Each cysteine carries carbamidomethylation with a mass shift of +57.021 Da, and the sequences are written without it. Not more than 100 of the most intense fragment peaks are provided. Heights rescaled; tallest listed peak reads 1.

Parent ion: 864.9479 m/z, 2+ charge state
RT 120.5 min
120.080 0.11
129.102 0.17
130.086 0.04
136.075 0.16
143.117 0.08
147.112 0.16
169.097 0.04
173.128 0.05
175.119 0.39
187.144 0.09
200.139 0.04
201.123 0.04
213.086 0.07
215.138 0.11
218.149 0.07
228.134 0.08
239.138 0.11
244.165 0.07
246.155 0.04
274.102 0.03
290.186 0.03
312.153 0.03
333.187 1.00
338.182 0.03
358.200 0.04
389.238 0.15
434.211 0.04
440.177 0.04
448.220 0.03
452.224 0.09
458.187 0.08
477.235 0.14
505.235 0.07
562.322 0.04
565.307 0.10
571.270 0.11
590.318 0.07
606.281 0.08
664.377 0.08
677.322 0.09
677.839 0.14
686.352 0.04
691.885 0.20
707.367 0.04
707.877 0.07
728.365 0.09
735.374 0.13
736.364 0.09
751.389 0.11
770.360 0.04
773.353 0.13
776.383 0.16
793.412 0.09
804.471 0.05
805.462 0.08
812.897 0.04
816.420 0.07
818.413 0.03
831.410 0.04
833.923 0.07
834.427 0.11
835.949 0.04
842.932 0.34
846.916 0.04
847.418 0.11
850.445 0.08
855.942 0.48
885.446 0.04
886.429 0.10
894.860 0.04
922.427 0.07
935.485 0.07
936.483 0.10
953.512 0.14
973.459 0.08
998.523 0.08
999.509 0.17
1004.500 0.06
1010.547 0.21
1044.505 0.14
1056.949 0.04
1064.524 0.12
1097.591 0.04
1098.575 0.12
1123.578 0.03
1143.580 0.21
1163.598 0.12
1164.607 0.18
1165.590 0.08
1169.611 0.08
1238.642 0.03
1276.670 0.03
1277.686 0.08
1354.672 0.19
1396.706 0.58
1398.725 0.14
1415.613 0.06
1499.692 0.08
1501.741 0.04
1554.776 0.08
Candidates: {"[+42.0106]-TLTPNRVEVAASDSAR": 0.99}
Explained intensity: 39% | Bond coverage: 10 of 15 | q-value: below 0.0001 | Precursor neutral mass: 1727.881 Da | Residues whose order the peaks leave open: L2-T3, P4-R6, V7-E8, A11-S12
Fragment ions: 175.119 (y1); 246.155 (y2); 333.187 (y3); 448.220 (y4); 606.281 (y6); 677.322 (y7); 776.383 (y8); 1004.500 (y10); 686.352 (y13(2+)); 793.412 (y15(2+)); 358.200 (b3); 953.512 (b8); 1396.706 (b13); 1554.776 (b15); 1143.580 (y11-17); 1354.672 (y13-17); 677.839 (y13-17(2+)); 728.365 (y14-17(2+)); 239.138 (b2-18); 935.485 (b8-18); 936.483 (b8-17); 855.942 (prec-18(2+)); 274.102 (ASD internal)

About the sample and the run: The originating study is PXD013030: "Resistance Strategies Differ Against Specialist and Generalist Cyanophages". Conditions of this sample: organism: Synechococcus; treatment: cyanophage infection. Protein cleavage by trypsin. Instrument and fragmentation method: Q Exactive, HCD.